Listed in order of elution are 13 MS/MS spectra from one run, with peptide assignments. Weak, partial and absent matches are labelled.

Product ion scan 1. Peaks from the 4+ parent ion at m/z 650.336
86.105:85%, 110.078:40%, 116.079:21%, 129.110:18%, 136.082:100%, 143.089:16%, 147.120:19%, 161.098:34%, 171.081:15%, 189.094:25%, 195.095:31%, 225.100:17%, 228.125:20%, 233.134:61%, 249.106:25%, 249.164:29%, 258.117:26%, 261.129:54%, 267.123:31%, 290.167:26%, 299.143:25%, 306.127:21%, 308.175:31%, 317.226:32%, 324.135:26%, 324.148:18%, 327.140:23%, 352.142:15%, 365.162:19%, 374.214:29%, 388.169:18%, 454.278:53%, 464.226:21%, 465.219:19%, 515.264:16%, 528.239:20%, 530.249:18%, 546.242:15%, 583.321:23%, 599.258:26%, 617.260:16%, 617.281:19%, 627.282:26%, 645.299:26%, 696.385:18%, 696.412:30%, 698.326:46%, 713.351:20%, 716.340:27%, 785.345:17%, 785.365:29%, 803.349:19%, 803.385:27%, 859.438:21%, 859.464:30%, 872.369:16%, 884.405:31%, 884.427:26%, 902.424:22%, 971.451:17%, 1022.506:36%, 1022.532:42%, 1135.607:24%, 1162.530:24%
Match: TSSVAYSHASVPYLLYYLEHGLK
Match confidence: strong
Close rivals: nothing close
Formula: C122H180N28O35
Calculated monoisotopic mass: 2597.3166 Da
Matched intensity: 19%
Peak assignments: [(161.098, "a2"), (171.081, "b2-H2O"), (189.094, "b2"), (258.117, "b3-H2O"), (317.226, "y3"), (454.278, "y4"), (583.321, "y5"), (696.412, "y6"), (859.464, "y7"), (1022.532, "y8"), (1135.607, "y9")]

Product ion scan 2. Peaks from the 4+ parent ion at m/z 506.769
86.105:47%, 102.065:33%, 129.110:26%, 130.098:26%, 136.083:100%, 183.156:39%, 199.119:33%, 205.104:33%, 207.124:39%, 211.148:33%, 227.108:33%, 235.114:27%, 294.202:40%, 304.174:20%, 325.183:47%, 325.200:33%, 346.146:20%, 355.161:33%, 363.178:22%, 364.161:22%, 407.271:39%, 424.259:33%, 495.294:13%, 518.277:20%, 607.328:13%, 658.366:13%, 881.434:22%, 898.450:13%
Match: AYPLNVLEPEQYAELFK
Match confidence: strong
Close rivals: nothing close
Formula: C96H142N20O28
Calculated monoisotopic mass: 2023.0302 Da
Matched intensity: 19%
Peak assignments: [(235.114, "b2"), (304.174, "y5²⁺"), (407.271, "y3"), (518.277, "y4-H2O"), (607.328, "y5"), (658.366, "b6"), (881.434, "y7-NH3"), (898.450, "y7")]

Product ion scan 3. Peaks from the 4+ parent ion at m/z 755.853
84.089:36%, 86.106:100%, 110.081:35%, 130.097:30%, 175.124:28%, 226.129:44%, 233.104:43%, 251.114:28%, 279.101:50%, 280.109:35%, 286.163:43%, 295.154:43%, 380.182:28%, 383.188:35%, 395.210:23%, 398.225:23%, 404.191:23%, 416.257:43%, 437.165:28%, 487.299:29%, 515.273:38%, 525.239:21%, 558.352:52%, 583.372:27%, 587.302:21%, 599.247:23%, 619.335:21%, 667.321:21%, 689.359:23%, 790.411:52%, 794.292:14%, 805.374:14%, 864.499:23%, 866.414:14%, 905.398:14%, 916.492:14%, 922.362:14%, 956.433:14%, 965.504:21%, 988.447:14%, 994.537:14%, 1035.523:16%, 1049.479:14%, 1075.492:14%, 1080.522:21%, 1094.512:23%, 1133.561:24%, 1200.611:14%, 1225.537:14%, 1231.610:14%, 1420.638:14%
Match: YDVQVAIHTDTLNEAGC(cam)VEDTMAAIAGR
Match confidence: strong
Close rivals: nothing close
Formula: C126H202N36O46S2
Calculated monoisotopic mass: 3019.4015 Da
Matched intensity: 29%
Peak assignments: [(175.124, "y1"), (279.101, "b2"), (416.257, "y4"), (487.299, "y5"), (558.352, "y6"), (587.302, "b5-H2O"), (667.321, "y13-NH3²⁺"), (689.359, "y7"), (790.411, "y8"), (988.447, "y19-H2O²⁺"), (1049.479, "b19-H2O²⁺"), (1133.561, "y11"), (1225.537, "b11-H2O"), (1420.638, "y27-NH3²⁺")]

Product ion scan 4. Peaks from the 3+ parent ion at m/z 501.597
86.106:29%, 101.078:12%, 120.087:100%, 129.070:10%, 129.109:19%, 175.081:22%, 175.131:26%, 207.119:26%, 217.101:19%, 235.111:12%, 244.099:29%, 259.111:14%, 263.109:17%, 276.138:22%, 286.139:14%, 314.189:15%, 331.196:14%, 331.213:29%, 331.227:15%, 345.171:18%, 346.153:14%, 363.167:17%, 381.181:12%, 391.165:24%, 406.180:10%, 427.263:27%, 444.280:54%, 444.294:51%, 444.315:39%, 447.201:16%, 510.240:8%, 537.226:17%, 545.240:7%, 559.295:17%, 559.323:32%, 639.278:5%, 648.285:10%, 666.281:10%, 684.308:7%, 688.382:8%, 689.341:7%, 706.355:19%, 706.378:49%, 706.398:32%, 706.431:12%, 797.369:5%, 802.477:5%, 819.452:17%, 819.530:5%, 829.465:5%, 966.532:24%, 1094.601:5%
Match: SSSFQFLFDLGVR
Match confidence: very strong
Close rivals: nothing close
Formula: C70H103N17O20
Calculated monoisotopic mass: 1501.7565 Da
Matched intensity: 39%
Peak assignments: [(244.099, "b3-H2O"), (286.139, "DLG internal"), (314.189, "y3-NH3"), (331.213, "y3"), (345.171, "y6-NH3²⁺"), (363.167, "SFQ internal"), (391.165, "b4-H2O"), (427.263, "y4-NH3"), (444.294, "y4"), (510.240, "SFQF internal"), (537.226, "b5"), (559.323, "y5"), (666.281, "b6-H2O"), (684.308, "b6"), (688.382, "y6-H2O"), (689.341, "y6-NH3"), (706.398, "y6"), (797.369, "b7"), (802.477, "y7-NH3"), (819.452, "y7"), (966.532, "y8"), (1094.601, "y9")]

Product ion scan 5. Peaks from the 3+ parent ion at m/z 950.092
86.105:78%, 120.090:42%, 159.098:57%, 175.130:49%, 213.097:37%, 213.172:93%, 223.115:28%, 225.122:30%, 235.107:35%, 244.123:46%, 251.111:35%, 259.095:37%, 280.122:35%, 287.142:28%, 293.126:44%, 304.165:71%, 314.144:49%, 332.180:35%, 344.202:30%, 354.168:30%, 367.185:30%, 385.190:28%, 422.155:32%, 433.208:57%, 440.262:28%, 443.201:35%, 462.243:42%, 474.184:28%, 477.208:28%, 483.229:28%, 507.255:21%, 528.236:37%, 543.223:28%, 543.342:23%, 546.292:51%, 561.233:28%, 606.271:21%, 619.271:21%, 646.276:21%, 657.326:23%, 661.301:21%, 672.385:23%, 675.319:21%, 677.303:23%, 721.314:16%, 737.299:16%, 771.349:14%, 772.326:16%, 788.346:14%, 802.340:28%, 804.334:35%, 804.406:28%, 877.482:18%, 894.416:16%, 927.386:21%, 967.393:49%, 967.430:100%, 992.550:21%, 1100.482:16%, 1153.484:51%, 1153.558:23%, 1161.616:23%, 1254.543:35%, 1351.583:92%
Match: LVMLESYTPDFNSPTWYEELEER
Match confidence: strong
Close rivals: nothing close
Formula: C129H186N28O43S
Calculated monoisotopic mass: 2847.2949 Da
Matched intensity: 30%
Peak assignments: [(287.142, "y2-NH3"), (304.165, "y2"), (344.202, "b3"), (385.190, "PTW internal"), (422.155, "YEE internal"), (433.208, "y3"), (546.292, "y4"), (561.233, "PDFNS internal"), (619.271, "y9-NH3²⁺"), (657.326, "y5-H2O"), (675.319, "y5"), (967.430, "y7"), (1153.484, "y8"), (1254.543, "y9"), (1351.583, "y10")]

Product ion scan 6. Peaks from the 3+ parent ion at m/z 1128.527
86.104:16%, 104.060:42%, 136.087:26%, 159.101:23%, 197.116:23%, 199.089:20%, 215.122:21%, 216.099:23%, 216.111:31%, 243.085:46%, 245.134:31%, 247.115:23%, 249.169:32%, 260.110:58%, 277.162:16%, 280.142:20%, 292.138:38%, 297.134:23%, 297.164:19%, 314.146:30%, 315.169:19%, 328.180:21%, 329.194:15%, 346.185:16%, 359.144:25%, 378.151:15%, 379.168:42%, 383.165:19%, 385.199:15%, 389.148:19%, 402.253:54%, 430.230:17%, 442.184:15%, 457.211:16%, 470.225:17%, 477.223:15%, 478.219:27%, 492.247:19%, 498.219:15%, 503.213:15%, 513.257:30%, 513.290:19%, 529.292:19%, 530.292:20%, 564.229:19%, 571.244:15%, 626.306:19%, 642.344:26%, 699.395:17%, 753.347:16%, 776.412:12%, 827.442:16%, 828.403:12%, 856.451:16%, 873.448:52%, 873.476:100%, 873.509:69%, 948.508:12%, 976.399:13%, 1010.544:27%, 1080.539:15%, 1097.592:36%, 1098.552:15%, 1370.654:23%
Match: MQVSQYLYENAQSIWGDC(cam)ISHPFVQGIGR
Match confidence: strong
Close rivals: nothing close
Formula: C150H223N41O45S2
Calculated monoisotopic mass: 3382.5863 Da
Matched intensity: 32%
Peak assignments: [(215.122, "y2-NH3"), (243.085, "b2-NH3"), (260.110, "b2"), (314.146, "NAQ internal"), (315.169, "QVS internal"), (389.148, "DC(cam)I internal"), (402.253, "y4"), (492.247, "SQYL internal"), (498.219, "C(cam)ISH internal"), (513.290, "y5-NH3"), (530.292, "y5"), (776.412, "y7"), (856.451, "y8-NH3"), (873.509, "y8"), (1010.544, "y9"), (1080.539, "y10-NH3"), (1097.592, "y10"), (1370.654, "y12")]

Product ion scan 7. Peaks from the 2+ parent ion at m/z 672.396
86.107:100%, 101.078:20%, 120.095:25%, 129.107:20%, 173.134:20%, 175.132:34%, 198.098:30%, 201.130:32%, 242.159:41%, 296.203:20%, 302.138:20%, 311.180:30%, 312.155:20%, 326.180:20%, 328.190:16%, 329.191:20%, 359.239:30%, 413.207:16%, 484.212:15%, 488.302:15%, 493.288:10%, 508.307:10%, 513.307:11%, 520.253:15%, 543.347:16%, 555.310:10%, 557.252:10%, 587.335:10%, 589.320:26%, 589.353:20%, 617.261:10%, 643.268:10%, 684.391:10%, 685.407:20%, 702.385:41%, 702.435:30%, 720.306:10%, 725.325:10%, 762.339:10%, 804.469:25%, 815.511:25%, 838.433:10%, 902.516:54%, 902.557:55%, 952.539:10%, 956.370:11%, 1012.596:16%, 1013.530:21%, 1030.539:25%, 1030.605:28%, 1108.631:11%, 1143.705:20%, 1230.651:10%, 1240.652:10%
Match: LSIQSILTEALR
Match confidence: very strong
Close rivals: nothing close
Formula: C59H106N16O19
Calculated monoisotopic mass: 1342.7820 Da
Matched intensity: 38%
Peak assignments: [(173.134, "a2"), (201.130, "b2"), (296.203, "b3-H2O"), (302.138, "TEA internal"), (311.180, "SIQ-H2O internal"), (329.191, "SIQ internal"), (359.239, "y3"), (488.302, "y4"), (589.320, "y5"), (684.391, "y6-H2O"), (685.407, "y6-NH3"), (702.435, "y6"), (815.511, "y7"), (902.516, "y8"), (1012.596, "y9-H2O"), (1013.530, "y9-NH3"), (1030.605, "y9"), (1143.705, "y10")]

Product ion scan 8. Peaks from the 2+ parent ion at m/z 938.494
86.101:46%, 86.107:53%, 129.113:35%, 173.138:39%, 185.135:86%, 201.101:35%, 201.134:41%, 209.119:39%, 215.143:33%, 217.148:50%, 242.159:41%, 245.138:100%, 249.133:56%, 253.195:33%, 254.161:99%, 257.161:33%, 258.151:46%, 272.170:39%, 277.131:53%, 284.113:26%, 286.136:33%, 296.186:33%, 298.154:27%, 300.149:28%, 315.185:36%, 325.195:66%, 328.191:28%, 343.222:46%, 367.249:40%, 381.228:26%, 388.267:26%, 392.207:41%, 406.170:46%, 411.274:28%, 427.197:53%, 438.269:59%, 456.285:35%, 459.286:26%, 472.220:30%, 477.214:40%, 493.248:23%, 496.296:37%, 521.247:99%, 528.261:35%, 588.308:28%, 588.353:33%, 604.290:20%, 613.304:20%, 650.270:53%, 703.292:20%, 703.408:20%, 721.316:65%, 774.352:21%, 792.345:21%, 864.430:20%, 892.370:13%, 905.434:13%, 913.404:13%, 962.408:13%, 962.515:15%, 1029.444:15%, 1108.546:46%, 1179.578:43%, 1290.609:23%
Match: ALASLLQAPFFEEALQK
Match confidence: weak
Close rivals: ALASLIQAPFFEEALQK, weak
The I/L forms fit the peaks equally well.
Peak assignments for the leading candidate: [(185.135, "b2"), (257.161, "y2-H2O"), (258.151, "y2-NH3"), (325.195, "b4-H2O"), (388.267, "y3"), (438.269, "b5-H2O"), (456.285, "b5"), (459.286, "y4"), (588.353, "y5"), (721.316, "PFFEEA internal"), (864.430, "y7"), (1108.546, "y9"), (1179.578, "y10"), (1290.609, "y11-NH3")]

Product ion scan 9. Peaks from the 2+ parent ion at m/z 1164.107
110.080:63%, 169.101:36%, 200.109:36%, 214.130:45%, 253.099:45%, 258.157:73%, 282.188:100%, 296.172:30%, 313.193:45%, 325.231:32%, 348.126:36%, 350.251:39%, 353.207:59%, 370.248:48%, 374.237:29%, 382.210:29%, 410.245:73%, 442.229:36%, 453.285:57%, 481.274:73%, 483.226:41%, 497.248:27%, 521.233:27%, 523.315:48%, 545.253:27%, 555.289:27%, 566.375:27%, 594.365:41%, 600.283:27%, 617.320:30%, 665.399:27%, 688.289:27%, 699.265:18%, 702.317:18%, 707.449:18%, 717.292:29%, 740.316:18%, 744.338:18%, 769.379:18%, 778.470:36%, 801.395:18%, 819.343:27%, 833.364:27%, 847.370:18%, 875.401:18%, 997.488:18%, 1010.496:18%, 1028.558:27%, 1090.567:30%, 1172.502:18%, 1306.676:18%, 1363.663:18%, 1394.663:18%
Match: APLAQIAINAGYDGGVVVNEVEK
Match confidence: strong
Close rivals: nothing close
Formula: C103H167N27O34
Calculated monoisotopic mass: 2326.2169 Da
Matched intensity: 34%
Peak assignments: [(169.101, "b2"), (282.188, "b3"), (353.207, "b4"), (410.245, "PLAQ internal"), (442.229, "VVNE internal"), (453.285, "a5"), (481.274, "b5"), (566.375, "a6"), (594.365, "b6"), (600.283, "y5-H2O"), (665.399, "b7"), (778.470, "b8"), (1394.663, "b15-H2O")]

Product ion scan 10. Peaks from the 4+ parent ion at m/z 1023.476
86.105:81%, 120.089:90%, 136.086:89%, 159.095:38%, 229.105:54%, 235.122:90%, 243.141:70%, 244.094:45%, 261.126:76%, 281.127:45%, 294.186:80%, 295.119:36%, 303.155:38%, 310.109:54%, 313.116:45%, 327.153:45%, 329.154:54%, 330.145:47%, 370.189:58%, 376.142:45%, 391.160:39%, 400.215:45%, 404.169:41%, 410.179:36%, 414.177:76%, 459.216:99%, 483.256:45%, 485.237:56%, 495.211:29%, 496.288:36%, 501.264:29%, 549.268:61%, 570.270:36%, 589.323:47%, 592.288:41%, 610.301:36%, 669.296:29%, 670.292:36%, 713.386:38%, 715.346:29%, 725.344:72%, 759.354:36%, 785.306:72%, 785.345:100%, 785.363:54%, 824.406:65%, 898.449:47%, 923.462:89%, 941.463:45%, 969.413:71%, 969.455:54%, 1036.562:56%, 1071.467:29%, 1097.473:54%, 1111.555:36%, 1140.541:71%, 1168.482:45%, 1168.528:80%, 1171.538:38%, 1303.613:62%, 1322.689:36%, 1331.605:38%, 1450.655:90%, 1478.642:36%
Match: RMGNPNDLAGAAYFLC(cam)DETQSGWLTGQTIVVDGGTTFK
Match confidence: strong
Close rivals: nothing close
Formula: C178H272N48O59S2
Calculated monoisotopic mass: 4089.9201 Da
Matched intensity: 42%
Peak assignments: [(294.186, "y2"), (327.153, "b3-H2O"), (400.215, "LTGQ internal"), (459.216, "b4"), (485.237, "b9²⁺"), (496.288, "y4"), (549.268, "b11²⁺"), (592.288, "y6-H2O"), (610.301, "y6"), (670.292, "b6"), (725.344, "y7"), (785.345, "b7"), (824.406, "y8"), (898.449, "b8"), (923.462, "y9"), (941.463, "a9"), (969.455, "b9"), (1036.562, "y10"), (1097.473, "b11"), (1140.541, "a12"), (1168.528, "b12"), (1303.613, "a13"), (1322.689, "y13"), (1331.605, "b13"), (1478.642, "b14")]

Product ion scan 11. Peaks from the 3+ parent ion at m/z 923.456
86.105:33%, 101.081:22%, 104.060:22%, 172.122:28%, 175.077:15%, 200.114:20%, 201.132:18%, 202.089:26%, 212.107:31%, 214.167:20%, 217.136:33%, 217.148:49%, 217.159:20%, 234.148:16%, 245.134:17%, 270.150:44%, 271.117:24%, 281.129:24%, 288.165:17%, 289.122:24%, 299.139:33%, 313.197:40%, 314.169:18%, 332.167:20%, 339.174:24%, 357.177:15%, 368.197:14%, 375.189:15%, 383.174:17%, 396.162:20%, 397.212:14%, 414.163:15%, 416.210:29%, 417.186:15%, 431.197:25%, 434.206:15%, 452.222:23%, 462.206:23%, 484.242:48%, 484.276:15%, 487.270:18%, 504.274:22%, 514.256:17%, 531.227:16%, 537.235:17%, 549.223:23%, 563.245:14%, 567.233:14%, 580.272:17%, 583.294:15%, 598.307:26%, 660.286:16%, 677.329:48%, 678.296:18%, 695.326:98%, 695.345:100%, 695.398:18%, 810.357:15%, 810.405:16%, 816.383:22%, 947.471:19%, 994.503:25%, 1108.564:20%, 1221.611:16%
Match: MLSSLSSQIAQISNSLNALDPNSYSK
Match confidence: strong
Close rivals: nothing close
Formula: C117H194N32O43S
Calculated monoisotopic mass: 2767.3698 Da
Matched intensity: 40%
Peak assignments: [(217.136, "a2"), (234.148, "y2"), (245.134, "b2"), (281.129, "PNS-H2O internal"), (299.139, "PNS internal"), (332.167, "b3"), (339.174, "y6-H2O²⁺"), (375.189, "SSLS internal"), (397.212, "y3"), (414.163, "DPNS internal"), (462.206, "PNSY internal"), (484.242, "y4"), (514.256, "b5-H2O"), (580.272, "y5-H2O"), (598.307, "y5"), (677.329, "y6-H2O"), (678.296, "y6-NH3"), (695.345, "y6"), (810.357, "y7"), (816.383, "b8-H2O"), (947.471, "b9"), (994.503, "y9"), (1108.564, "y10"), (1221.611, "y11")]

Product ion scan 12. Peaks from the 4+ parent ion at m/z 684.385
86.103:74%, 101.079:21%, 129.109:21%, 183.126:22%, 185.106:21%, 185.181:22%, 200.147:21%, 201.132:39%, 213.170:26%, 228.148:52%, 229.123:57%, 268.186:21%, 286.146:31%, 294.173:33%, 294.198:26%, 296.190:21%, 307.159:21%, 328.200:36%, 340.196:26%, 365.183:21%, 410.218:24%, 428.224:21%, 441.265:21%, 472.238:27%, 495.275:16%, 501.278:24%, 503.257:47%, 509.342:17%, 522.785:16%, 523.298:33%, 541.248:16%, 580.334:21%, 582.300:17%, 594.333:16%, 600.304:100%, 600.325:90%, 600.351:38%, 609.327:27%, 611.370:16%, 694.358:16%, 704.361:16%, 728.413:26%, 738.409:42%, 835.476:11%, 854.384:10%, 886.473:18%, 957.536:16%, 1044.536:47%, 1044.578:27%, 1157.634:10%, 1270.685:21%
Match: EALNIAQNLGLDLVLISASAKPPVC(cam)K
Match confidence: strong
Close rivals: nothing close
Formula: C121H208N32O37S
Calculated monoisotopic mass: 2733.5099 Da
Matched intensity: 28%
Peak assignments: [(410.218, "b4-H2O"), (428.224, "b4"), (441.265, "LDLV internal"), (503.257, "y4"), (522.785, "y10²⁺"), (523.298, "b5-H2O"), (594.333, "b6-H2O"), (600.325, "y5"), (728.413, "y6"), (886.473, "y8"), (957.536, "y9"), (1044.536, "y10"), (1157.634, "y11"), (1270.685, "y12")]

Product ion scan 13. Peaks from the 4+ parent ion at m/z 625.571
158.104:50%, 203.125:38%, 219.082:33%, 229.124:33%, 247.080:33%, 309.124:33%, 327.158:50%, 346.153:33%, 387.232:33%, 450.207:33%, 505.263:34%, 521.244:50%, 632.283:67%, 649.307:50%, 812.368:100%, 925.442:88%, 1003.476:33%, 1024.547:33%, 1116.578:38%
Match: VSTATSSQGLALMVEVLYQASGMR
Match confidence: strong
Close rivals: nothing close
Formula: C106H179N29O36S2
Calculated monoisotopic mass: 2498.2509 Da
Matched intensity: 61%
Peak assignments: [(346.153, "y3-NH3"), (450.207, "y4"), (505.263, "EVLY internal"), (521.244, "y5"), (632.283, "y6-NH3"), (649.307, "y6"), (812.368, "y7"), (925.442, "y8"), (1003.476, "b11"), (1116.578, "b12")]

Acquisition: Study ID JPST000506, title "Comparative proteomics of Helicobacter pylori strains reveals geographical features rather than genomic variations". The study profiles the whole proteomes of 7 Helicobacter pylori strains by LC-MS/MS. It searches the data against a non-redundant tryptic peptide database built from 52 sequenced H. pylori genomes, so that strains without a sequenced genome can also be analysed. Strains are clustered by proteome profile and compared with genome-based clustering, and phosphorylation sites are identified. Conditions of this sample: organism: Helicobacter pylori. The proteins underwent trypsin digestion.